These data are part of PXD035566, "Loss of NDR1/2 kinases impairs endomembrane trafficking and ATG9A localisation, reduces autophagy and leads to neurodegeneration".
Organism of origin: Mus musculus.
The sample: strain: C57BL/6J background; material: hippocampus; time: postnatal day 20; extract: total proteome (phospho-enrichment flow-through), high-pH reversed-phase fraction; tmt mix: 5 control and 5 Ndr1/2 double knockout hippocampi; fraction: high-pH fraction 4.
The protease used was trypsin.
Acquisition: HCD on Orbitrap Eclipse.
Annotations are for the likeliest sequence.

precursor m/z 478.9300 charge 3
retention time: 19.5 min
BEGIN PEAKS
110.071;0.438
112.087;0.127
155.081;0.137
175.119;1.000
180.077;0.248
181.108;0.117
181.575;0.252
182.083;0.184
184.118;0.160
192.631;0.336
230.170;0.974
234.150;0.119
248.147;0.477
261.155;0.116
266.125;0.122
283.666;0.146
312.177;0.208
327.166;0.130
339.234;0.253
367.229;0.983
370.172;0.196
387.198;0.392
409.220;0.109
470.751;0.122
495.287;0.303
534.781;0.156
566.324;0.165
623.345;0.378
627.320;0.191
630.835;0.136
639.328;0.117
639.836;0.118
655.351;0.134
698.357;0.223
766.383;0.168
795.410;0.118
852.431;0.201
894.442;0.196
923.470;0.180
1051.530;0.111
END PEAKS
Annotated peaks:
m/z 110.071: imm. H
m/z 112.087: imm. R-NH3
m/z 155.081: internal-GP
m/z 175.119: y1
m/z 184.118: b1(2+)
m/z 230.170: whole tag
m/z 248.147: b2(2+)
m/z 283.666: b3(2+)
m/z 312.177: b4(2+)
m/z 327.166: internal-GPAT
m/z 339.234: a1
m/z 367.229: b1
m/z 370.172: y3-NH3
m/z 387.198: y3
m/z 470.751: y9(2+)
m/z 495.287: b2
m/z 534.781: y10(2+)
m/z 566.324: b3
m/z 623.345: b4
m/z 627.320: y5-NH3
m/z 630.835: b10(2+)
m/z 698.357: y6-NH3
m/z 795.410: y7-NH3
m/z 852.431: y8-NH3
m/z 923.470: y9-NH3
m/z 1051.530: y10-NH3
Proposed peptide: [TMT6plex]-HQAGPATRPDR - confident, 99%
Mods: a TMT 6/10/11-plex tag on the N-terminus
Formula: C57[13C]4H100N21[15N]O18
From protein: Protein shisa-7 (Shisa7, Q8C3Q5)
Residues: 235-245
Species: Mus musculus
Order taken from the database: P5-R8, P9-D10